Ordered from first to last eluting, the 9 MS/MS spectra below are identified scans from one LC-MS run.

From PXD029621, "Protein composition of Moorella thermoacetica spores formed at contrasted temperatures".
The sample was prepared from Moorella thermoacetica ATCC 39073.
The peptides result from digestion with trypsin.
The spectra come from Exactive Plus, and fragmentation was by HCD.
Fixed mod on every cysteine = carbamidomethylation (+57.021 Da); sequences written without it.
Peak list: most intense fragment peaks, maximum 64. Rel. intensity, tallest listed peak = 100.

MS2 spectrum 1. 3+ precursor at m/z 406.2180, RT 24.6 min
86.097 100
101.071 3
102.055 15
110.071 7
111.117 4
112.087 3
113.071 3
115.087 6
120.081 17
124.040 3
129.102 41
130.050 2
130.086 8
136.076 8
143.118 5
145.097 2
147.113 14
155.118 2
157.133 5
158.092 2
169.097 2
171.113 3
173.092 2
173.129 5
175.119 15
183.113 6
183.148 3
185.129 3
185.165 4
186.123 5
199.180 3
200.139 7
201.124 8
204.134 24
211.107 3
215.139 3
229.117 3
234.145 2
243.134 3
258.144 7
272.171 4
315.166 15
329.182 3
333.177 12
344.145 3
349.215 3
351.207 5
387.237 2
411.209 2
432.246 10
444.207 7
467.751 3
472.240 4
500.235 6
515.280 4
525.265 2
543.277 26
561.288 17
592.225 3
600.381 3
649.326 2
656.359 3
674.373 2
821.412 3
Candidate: AKEDVIEVEGK
How sure: confident
Formula: C52H89N13O20
Annotated peaks: 147.11 = y1; 204.13 = y2; 333.18 = y3; 432.25 = y4; 561.29 = y5; 674.37 = y6; 200.14 = b2; 329.18 = b3; 444.21 = b4; 543.28 = b5; 656.36 = b6; 129.10 = y1-H2O; 130.09 = y1-NH3; 186.12 = y2-H2O; 315.17 = y3-H2O; 183.11 = b2-NH3; 525.27 = b5-H2O; 515.28 = a5; 201.12 = int(EV-CO); 211.11 = int(EV-H2O); 215.14 = int(IE-CO); 229.12 = int(EV); 243.13 = int(IE); 258.14 = int(KE); 344.15 = int(EDV); 472.24 = int(KEDV); 86.10 = immonium L/I; 102.06 = immonium E

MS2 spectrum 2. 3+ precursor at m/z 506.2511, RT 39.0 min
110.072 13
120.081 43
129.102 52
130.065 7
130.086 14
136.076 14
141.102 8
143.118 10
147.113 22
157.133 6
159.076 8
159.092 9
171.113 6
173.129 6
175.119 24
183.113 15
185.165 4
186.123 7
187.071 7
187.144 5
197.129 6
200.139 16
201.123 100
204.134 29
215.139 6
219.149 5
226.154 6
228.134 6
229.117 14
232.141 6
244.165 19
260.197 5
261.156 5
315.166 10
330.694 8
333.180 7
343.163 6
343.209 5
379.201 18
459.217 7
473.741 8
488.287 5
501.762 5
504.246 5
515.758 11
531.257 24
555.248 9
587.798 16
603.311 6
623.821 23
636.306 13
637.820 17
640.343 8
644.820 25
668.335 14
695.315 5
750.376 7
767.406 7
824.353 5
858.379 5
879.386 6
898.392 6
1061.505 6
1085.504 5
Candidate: DLNLDRCPSLEGK
How sure: confident
Formula: C62H105N19O23S
Annotated peaks: 147.11 = y1; 204.13 = y2; 333.18 = y3; 473.74 = y8++; 1061.51 = y9; 531.26 = y9++; 587.80 = y10++; 644.82 = y11++; 229.12 = b2; 343.16 = b3; 129.10 = y1-H2O; 130.09 = y1-NH3; 186.12 = y2-H2O; 636.31 = y11-NH3++; 201.12 = a2; 315.17 = a3

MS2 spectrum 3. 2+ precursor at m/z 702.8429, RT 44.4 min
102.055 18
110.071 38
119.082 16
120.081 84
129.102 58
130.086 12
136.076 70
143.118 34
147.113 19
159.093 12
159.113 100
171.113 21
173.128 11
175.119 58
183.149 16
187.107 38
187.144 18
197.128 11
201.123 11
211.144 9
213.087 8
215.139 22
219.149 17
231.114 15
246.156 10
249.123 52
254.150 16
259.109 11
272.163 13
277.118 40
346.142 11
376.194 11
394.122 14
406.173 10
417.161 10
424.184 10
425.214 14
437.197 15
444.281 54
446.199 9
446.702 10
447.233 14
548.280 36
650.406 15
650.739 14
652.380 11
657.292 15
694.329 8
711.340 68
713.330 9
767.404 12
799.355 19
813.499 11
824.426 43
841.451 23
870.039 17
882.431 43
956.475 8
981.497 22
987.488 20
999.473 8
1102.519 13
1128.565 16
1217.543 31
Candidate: EFFVDDAHPSIK
How sure: confident
Formula: C65H93N15O20
Annotated peaks: 147.11 = y1; 444.28 = y4; 652.38 = y6; 767.40 = y7; 882.43 = y8; 981.50 = y9; 1128.57 = y10; 277.12 = b2; 424.18 = b3; 129.10 = y1-H2O; 130.09 = y1-NH3; 259.11 = b2-H2O; 406.17 = b3-H2O; 102.06 = a1; 249.12 = a2; 694.33 = precursor-NH3++; 110.07 = immonium H; 120.08 = immonium F

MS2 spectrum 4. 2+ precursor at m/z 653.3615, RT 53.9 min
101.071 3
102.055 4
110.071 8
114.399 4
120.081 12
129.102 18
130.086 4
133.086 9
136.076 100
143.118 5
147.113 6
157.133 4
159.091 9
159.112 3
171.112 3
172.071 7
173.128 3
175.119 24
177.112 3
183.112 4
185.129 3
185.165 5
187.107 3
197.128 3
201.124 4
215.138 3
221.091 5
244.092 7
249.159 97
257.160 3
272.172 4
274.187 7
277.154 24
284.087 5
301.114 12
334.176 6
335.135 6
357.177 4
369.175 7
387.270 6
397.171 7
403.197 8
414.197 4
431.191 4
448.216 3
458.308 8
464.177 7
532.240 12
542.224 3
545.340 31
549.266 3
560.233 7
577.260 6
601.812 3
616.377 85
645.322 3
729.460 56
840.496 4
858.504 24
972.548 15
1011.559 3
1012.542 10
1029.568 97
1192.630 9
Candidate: LYGNEIASAIVR
How sure: confident
Formula: C58H96N16O18
Annotated peaks: 175.12 = y1; 274.19 = y2; 387.27 = y3; 458.31 = y4; 545.34 = y5; 616.38 = y6; 729.46 = y7; 858.50 = y8; 972.55 = y9; 1029.57 = y10; 1192.63 = y11; 277.15 = b2; 334.18 = b3; 448.22 = b4; 577.26 = b5; 257.16 = y2-NH3; 840.50 = y8-H2O; 1011.56 = y10-H2O; 1012.54 = y10-NH3; 431.19 = b4-NH3; 560.23 = b5-NH3; 249.16 = a2; 549.27 = a5; 157.13 = int(IA-CO); 172.07 = int(GN); 185.13 = int(IA); 221.09 = int(YG); 244.09 = int(NE); 301.11 = int(GNE); 335.14 = int(YGN); 357.18 = int(NEI); 414.20 = int(GNEI); 464.18 = int(YGNE); 102.06 = immonium E; 136.08 = immonium Y

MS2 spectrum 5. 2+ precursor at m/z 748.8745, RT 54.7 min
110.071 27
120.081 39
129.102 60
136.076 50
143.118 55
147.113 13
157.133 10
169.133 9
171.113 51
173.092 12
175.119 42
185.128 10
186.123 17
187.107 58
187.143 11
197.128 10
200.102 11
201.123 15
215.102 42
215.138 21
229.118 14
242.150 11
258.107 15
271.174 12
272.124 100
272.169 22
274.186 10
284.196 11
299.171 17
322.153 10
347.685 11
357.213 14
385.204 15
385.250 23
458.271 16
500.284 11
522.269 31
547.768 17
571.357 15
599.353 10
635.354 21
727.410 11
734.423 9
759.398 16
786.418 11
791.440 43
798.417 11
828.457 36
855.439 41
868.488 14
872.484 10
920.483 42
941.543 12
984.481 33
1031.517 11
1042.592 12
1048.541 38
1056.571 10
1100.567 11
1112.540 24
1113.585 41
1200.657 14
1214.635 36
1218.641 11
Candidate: DVGLQEGYLSIM[+15.9949]R
How sure: confident
Formula: C64H105N17O22S
Annotated peaks: 175.12 = y1; 322.15 = y2; 522.27 = y4; 635.35 = y5; 798.42 = y6; 855.44 = y7; 984.48 = y8; 1112.54 = y9; 215.10 = b2; 272.12 = b3; 385.20 = b4; 458.27 = y4-CH4SO; 571.36 = y5-CH4SO; 734.42 = y6-CH4SO; 791.44 = y7-CH4SO; 920.48 = y8-CH4SO; 1048.54 = y9-CH4SO; 547.77 = y9-H2O++; 1218.64 = y11-CH4SO; 187.11 = a2; 357.21 = a4; 299.17 = int(GLQ); 136.08 = immonium Y

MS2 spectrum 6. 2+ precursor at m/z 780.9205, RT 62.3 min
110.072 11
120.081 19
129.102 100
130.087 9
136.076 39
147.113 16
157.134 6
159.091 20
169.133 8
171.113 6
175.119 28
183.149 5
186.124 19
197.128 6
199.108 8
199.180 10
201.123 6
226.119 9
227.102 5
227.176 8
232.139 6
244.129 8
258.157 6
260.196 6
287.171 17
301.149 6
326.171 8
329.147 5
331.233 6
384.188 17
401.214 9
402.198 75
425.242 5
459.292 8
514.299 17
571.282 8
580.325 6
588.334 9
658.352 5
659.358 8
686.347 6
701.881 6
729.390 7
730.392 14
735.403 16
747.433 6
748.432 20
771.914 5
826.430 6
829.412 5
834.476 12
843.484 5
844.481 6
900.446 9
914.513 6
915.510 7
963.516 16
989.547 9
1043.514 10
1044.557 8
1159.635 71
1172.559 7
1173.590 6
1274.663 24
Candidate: TGKDPVEVFEQALK
How sure: confident
Formula: C70H113N17O23
Annotated peaks: 147.11 = y1; 260.20 = y2; 331.23 = y3; 459.29 = y4; 588.33 = y5; 735.40 = y6; 834.48 = y7; 963.52 = y8; 1159.64 = y10; 580.33 = y10++; 1274.66 = y11; 701.88 = y12++; 730.39 = y13++; 287.17 = b3; 402.20 = b4; 826.43 = b8; 129.10 = y1-H2O; 130.09 = y1-NH3; 384.19 = b4-H2O; 771.91 = precursor-H2O++; 169.13 = int(PV-CO); 186.12 = int(GK); 197.13 = int(PV); 244.13 = int(KD); 301.15 = int(GKD); 326.17 = int(PVE); 329.15 = int(EQA); 425.24 = int(PVEV); 120.08 = immonium F

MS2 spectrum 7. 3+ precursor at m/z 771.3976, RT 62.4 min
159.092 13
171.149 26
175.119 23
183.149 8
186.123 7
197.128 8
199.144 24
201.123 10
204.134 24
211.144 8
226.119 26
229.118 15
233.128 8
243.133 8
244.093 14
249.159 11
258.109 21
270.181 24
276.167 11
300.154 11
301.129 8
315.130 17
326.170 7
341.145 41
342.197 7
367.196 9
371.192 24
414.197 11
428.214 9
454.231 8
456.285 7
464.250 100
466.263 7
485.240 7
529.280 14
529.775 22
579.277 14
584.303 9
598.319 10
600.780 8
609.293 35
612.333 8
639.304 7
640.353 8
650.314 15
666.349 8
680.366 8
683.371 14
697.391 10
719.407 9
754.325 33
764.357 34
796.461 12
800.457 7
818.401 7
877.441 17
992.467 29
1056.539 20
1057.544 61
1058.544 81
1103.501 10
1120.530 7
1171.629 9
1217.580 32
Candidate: VVAVNEALLDAPQDINADPYGK
How sure: confident
Formula: C102H162N26O35
Annotated peaks: 204.13 = y2; 367.20 = y3; 464.25 = y4; 579.28 = y5; 650.31 = y6; 764.36 = y7; 877.44 = y8; 992.47 = y9; 1120.53 = y10; 1217.58 = y11; 609.29 = y11++; 199.14 = b2; 270.18 = b3; 612.33 = b6; 683.37 = b7; 796.46 = b8; 186.12 = y2-H2O; 1103.50 = y10-NH3; 600.78 = y11-NH3++; 466.26 = b5-NH3; 666.35 = b7-NH3; 171.15 = a2; 201.12 = int(LD-CO); 226.12 = int(PQ); 229.12 = int(LD); 244.09 = int(NE); 300.15 = int(LDA); 315.13 = int(NEA); 341.15 = int(PQD); 414.20 = int(AVNE); 428.21 = int(NEAL); 454.23 = int(PQDI)

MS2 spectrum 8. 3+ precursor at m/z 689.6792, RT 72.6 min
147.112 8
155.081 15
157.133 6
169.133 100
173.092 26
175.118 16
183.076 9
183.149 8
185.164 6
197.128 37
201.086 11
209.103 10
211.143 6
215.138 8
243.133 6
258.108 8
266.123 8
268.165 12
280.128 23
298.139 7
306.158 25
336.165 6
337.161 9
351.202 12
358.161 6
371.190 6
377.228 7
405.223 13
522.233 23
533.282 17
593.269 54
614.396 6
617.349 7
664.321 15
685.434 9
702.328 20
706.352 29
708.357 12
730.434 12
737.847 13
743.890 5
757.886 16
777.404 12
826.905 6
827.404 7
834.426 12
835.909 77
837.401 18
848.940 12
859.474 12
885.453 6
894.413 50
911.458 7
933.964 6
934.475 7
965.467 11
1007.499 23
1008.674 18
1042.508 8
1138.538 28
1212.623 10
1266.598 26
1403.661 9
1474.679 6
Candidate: EAPVPVAHQMLGMIASEMR
How sure: confident
Formula: C88H147N25O26S3
Annotated peaks: 175.12 = y1; 306.16 = y2; 522.23 = y4; 593.27 = y5; 706.35 = y6; 837.40 = y7; 894.41 = y8; 1007.50 = y9; 1138.54 = y10; 1266.60 = y11; 1403.66 = y12; 702.33 = y12++; 1474.68 = y13; 737.85 = y13++; 835.91 = y15++; 933.96 = y17++; 201.09 = b2; 298.14 = b3; 826.91 = y15-H2O++; 827.40 = y15-NH3++; 183.08 = b2-H2O; 280.13 = b3-H2O; 1042.51 = b10-H2O; 1212.62 = b12-H2O; 173.09 = a2; 169.13 = int(PV-CO); 197.13 = int(PV); 209.10 = int(AH); 266.12 = int(HQ); 268.17 = int(APV); 337.16 = int(AHQ); 405.22 = int(PVAH); 533.28 = int(PVAHQ); 664.32 = int(PVAHQM)

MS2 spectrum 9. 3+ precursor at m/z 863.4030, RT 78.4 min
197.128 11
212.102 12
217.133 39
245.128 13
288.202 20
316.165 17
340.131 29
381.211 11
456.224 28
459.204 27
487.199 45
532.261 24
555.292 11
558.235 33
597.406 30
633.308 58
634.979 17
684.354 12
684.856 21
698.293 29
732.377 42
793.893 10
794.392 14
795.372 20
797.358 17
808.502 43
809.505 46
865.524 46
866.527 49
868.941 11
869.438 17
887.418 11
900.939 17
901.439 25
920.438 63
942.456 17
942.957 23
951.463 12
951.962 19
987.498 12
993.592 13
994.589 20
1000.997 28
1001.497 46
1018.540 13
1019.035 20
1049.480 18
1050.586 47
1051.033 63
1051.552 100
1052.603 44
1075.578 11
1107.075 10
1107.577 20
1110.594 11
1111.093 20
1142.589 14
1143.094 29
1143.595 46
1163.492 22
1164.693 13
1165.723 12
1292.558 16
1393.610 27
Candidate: [-17.0265]-QMPFAGTVPSPVTENEGMVTGNWR
How sure: confident
Formula: C113H170N30O36S2
Annotated peaks: 532.26 = y4; 633.31 = y5; 732.38 = y6; 920.44 = y8; 1049.48 = y9; 1292.56 = y11; 1393.61 = y12; 795.37 = y14++; 887.42 = y16++; 340.13 = b3; 487.20 = b4; 558.24 = b5; 698.29 = b7-H2O; 797.36 = b8-H2O; 459.20 = a4; 316.17 = int(PFA); 381.21 = int(VPSP)